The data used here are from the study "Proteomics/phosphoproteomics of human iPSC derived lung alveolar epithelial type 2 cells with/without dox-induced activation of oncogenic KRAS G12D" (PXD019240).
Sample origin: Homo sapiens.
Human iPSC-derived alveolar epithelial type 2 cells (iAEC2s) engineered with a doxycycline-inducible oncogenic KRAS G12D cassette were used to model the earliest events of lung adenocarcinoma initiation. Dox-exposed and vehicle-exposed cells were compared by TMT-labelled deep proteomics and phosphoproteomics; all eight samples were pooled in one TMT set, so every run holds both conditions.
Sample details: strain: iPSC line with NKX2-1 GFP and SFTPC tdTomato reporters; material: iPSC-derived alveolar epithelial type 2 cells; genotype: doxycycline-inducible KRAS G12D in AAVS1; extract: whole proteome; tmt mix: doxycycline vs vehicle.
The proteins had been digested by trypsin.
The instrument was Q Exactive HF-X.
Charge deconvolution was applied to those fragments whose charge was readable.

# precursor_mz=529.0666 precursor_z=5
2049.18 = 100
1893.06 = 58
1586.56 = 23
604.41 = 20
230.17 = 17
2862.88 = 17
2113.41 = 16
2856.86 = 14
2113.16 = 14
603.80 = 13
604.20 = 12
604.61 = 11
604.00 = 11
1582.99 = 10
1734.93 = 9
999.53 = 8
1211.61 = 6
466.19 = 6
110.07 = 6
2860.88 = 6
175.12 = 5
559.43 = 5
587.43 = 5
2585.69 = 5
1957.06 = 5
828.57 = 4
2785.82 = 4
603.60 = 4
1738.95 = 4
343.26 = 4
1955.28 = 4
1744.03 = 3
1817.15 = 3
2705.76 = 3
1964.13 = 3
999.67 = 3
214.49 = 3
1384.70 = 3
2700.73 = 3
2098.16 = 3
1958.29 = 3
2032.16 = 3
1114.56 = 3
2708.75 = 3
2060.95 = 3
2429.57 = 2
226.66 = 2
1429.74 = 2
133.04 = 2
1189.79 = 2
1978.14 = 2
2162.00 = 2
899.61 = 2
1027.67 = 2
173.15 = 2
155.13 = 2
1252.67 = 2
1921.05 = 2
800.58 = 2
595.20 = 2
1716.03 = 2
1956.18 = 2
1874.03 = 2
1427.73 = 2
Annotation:
- y1 +R, 175.12
- y6, 999.53
- y7 +D, 1114.56
- y8 +P, 1211.61
- y15, 2060.95
- y16 +T, 2162.00
- b1 +(+229.16)-I, 343.26
- b9-H2O, 1252.67
- imm H, 110.07
- imm C(cam), 133.04
- cleaved tag, 230.17
Candidate: (+229.16)-IHTGERPYSC(+57.02)PDC(+57.02)GK(+229.16)SYR, highly likely, 90%
Mods: a TMT 6/10/11-plex tag on the N-terminus, carbamidomethylation on C10, carbamidomethylation on C13 and a TMT 6/10/11-plex tag on K15
Elemental formula: C107[13C]8H179N31[15N]2O34S2
Calculated mass: 2640.2943 Da
Mass error: +0.9 ppm
Explained intensity: 11%
Bond coverage: 7 of 17
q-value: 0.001
Species: Homo sapiens
Measured neutral mass: 2640.297 Da